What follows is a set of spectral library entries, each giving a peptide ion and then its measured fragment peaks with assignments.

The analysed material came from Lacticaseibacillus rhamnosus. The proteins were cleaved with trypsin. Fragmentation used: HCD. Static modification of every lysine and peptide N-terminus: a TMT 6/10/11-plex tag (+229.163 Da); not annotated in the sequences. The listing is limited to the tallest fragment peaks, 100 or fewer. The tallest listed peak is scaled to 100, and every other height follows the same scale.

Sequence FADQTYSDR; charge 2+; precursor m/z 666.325
112.087 10 immonium R-NH3
116.071 7
122.832 18
134.673 7
135.105 4
136.076 17 immonium Y
151.627 8
151.639 7
151.646 19
151.661 8
158.092 14 y(1)-NH3
175.119 84 y(1)
176.159 7
183.434 6
188.159 8
190.361 12
190.371 11
191.902 8
191.919 13
191.930 23
228.891 28
230.170 64 cleaved tag
232.139 12
248.636 8
250.670 13
250.687 24
273.118 9 y(2)-NH3
285.337 8
349.244 14 a(1)
357.517 7
360.151 10 y(3)-NH3
377.237 31 b(1)
387.703 11
423.785 7
448.273 11 b(2)
487.250 7
487.319 12
487.396 8
491.331 31
516.055 9
516.277 7
559.871 7
563.303 65 b(3)
635.307 7
644.311 16
691.360 20 b(4)
752.317 10 y(6)-NH3
761.437 16
767.705 43
769.349 50 y(6)
792.408 25 b(5)
823.256 8
853.078 11
884.368 8 y(7)
955.407 20 y(8)
1102.477 16
1156.482 13
1157.526 33 b(8)
1173.512 41
1174.516 100
1176.639 10
1325.230 17
1353.607 8
1353.791 9
Conf.: very high

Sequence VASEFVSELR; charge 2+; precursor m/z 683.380
110.071 8
112.387 9
116.818 8
120.081 12 immonium F
122.826 19
122.840 11
133.182 6
135.150 6
151.637 15
151.644 10
156.113 10
175.119 48 y(1)
175.156 9
176.159 13
188.160 10
190.325 9
190.357 15
190.368 10
191.893 10
191.914 25
191.924 13
199.664 8
228.889 33
230.170 77 cleaved tag
248.632 14
250.628 14
250.660 21
271.176 9 y(2)-NH3
273.210 8
288.203 76 y(2)
301.206 16
301.243 36 a(1)
329.239 44 b(1)
400.275 16 b(2)
414.288 10
477.082 10
487.249 9 y(4)-NH3
487.320 14
491.200 12
491.283 21
515.339 11
605.952 8
616.350 35 b(4)
629.900 11
653.020 8
674.381 26 parent-H2O++
750.413 23 y(6)
761.375 17
761.464 18
763.419 38 b(5)
767.433 11
767.698 27
862.487 18 b(6)
911.412 10
931.501 13 b(7)-H2O
949.514 15 b(7)
966.491 20 y(8)
1037.522 47 y(9)
1049.150 9
1078.555 31 b(8)
1136.590 25
1207.635 52
1208.636 100
1325.185 22
1353.687 11
1364.691 9
Conf.: very high

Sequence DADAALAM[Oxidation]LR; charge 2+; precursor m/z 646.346
175.119 6 y(1)
191.896 1
191.906 1
230.170 3 cleaved tag
271.176 2 y(2)-NH3
272.171 2
288.203 1 y(2)
345.197 4 b(1)
354.214 1
393.714 2
429.231 1
487.330 1
491.291 1
531.262 7 b(3)
579.309 9
593.325 2
600.837 1
602.301 2 b(4)
605.343 1
605.841 1
613.849 2
614.348 100 parent-CH4SO++
638.837 3
673.335 7 b(5)
697.436 5 y(7)-CH4SO
758.424 1 a(6)
767.574 1
767.666 1
786.420 5 b(6)
812.458 1 y(8)-CH4SO
857.457 5 b(7)
883.501 3 y(9)-CH4SO
940.494 2 b(8)-CH4SO
998.526 1
1004.495 1 b(8)
1069.565 4
1070.565 11
1134.559 3
1325.249 1
Conf.: very high

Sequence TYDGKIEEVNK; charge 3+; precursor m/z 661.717
110.071 8
122.786 2
122.813 6
125.753 2
133.237 2
143.315 2
151.618 5
151.639 3
175.118 2
175.156 2
176.159 4
190.323 3
190.335 3
190.349 5
190.369 3
191.871 2
191.896 8
191.915 3
192.004 2
207.377 2
228.886 7
230.170 35 cleaved tag
248.622 3
250.630 4
250.645 4
331.217 6 b(1)
331.460 2
376.276 13 y(1)
402.298 2
423.710 3
477.290 3
487.290 4
489.360 5
490.319 6 y(2)
491.231 9
498.300 3
512.297 7 b(5)++
518.369 3
554.844 3
589.387 7 y(3)
594.771 3
609.307 17 b(3)
612.297 3
620.343 3
629.345 8
633.863 5
647.043 3
655.713 7 parent-H2O+++
687.922 28 y(8)++
697.880 10 b(8)++
718.429 7 y(4)
731.504 3
745.435 3 y(9)++
761.390 8
761.548 4
767.569 14
813.445 5
826.969 6 y(10)++
847.479 3 y(5)
852.961 3
877.494 11
904.498 9
913.010 35
913.511 100
913.628 4
960.563 4 y(6)
1049.158 4
1107.594 3
1161.035 3
1163.667 4
1164.665 8
1165.635 8
1166.656 2
1168.641 3
1216.713 4
1325.853 5
1411.445 3
1427.964 3
1668.898 12
1669.862 4
1671.773 3
1738.212 3
2032.525 3
Conf.: very high